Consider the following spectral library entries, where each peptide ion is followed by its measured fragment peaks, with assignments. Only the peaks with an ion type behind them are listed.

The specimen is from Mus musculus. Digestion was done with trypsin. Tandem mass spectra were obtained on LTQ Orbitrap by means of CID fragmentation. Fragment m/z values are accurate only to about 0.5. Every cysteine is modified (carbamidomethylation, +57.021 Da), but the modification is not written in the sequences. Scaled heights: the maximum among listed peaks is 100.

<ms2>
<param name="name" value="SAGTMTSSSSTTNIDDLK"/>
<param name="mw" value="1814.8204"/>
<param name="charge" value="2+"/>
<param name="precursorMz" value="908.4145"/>
<peaks>
<peak x="490.35" i="42" label="y_4"/>
<peak x="705.41" i="26" label="b_8-H2O"/>
<peak x="717.48" i="41" label="y_6"/>
<peak x="810.58" i="26" label="b_9"/>
<peak x="818.55" i="51" label="y_7"/>
<peak x="1006.46" i="73" label="y_9"/>
<peak x="1007.56" i="33" label="y_9 M+1"/>
<peak x="1093.51" i="72" label="y_10"/>
<peak x="1094.63" i="31" label="y_10 M+1"/>
<peak x="1180.67" i="74" label="y_11"/>
<peak x="1181.60" i="28" label="y_11 M+1"/>
<peak x="1267.58" i="100" label="y_12"/>
<peak x="1268.55" i="36" label="y_12 M+1"/>
<peak x="1368.74" i="78" label="y_13"/>
<peak x="1369.72" i="41" label="y_13 M+1"/>
<peak x="1556.80" i="34" label="b_16"/>
</peaks>
</ms2>
Assignment confidence: 0.99